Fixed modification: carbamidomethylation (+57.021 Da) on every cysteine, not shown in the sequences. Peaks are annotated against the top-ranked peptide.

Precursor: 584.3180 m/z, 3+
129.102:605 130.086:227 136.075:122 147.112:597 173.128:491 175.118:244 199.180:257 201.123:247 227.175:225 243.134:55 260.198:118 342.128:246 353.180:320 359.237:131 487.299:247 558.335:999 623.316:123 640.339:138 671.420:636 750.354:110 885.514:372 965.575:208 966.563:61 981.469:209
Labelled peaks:
ion	m/z
y1 +R	175.118
y3 +LA	359.237
y4 +Q	487.299
y5 +A	558.335
y6 +L	671.420
y8 +DV	885.514
b2 +LL	227.175
b7	640.339
b10 +PED	981.469
b7-NH3	623.316
a2	199.180
int. PED	342.128
Top candidate: LLANGGNPEDVLAQLAR, almost certain
Molecular formula: C75H127N23O25
Mass error: -3.0 ppm
Bond coverage: 9 of 16
Source protein: Glutamyl-tRNA reductase (hemA, Q88PW6)
Position in protein: 364-380
Protein's organism: Pseudomonas putida
Precursor neutral mass: 1749.932 Da

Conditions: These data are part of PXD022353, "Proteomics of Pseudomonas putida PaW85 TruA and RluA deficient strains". The specimen is from Pseudomonas putida KT2440. Recorded for this sample: strain: PaW85 (KT2440 isogenic); material: whole cells; genotype: rluA deletion; medium: M9 glucose + casamino acids; time: mid-log phase. The proteins were cleaved with trypsin. Recorded on LTQ Orbitrap XL.